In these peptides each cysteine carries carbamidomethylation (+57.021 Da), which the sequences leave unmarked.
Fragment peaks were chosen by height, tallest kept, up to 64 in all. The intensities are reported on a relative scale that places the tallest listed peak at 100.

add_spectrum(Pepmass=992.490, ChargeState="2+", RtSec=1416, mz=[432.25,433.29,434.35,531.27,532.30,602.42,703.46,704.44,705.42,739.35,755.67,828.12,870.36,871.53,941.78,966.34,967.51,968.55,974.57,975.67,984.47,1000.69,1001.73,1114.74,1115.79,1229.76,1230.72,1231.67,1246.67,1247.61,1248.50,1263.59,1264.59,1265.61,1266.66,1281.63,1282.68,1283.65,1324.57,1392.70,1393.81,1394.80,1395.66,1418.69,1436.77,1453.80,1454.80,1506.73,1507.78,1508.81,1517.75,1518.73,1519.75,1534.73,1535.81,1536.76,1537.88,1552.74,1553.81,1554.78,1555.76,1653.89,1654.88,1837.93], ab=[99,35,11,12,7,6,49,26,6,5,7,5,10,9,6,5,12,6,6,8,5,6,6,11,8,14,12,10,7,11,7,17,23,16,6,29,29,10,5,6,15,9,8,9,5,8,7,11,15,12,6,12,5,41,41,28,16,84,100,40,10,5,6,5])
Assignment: SAATFNYDNPTVTAVPSTK
Reliability: 99%
Runners-up: nothing close
Modifications: none
Molecular formula: C87H134N22O31
Theoretical neutral mass: 1982.9585 Da
Matched intensity: 69%
Bonds covered: 11 of 18
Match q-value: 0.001
Neutral mass: 1982.965 Da
Order not fixed by the main ion series: S1-T4, P10-V12, P16-T18
Ions assigned: [(432.25, "y4"), (433.29, "y4 M+1"), (531.27, "y5"), (602.42, "y6"), (703.46, "y7"), (704.44, "y7 M+1"), (870.36, "b8"), (966.34, "b9-H2O"), (984.47, "b9"), (1000.69, "y10"), (1114.74, "y11"), (1115.79, "y11 M+1"), (1229.76, "y12"), (1230.72, "y12 M+1"), (1263.59, "b12-H2O"), (1264.59, "b12-NH3"), (1265.61, "b12-NH3 M+1"), (1281.63, "b12"), (1282.68, "b12 M+1"), (1392.70, "y13"), (1436.77, "b14-NH3"), (1453.80, "b14"), (1454.80, "b14 M+1"), (1506.73, "y14"), (1534.73, "b15-H2O"), (1535.81, "b15-H2O M+1"), (1552.74, "b15"), (1553.81, "b15 M+1"), (1653.89, "y15"), (1654.88, "y15 M+1"), (1837.93, "b18")]

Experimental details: The sample under study is from Leishmania infantum. The sample: material: promastigote cells; genotype: 3xmyc-mCherry::CUL1 tagged; treatment: anti-myc pull-down, bait CUL1; extract: anti-myc immunoprecipitate, on-bead tryptic digest. The digest was prepared with trypsin. Fragmentation by CID; spectra measured on LTQ Orbitrap Velos. Low-resolution MS/MS; allow 0.5 m/z on fragment masses.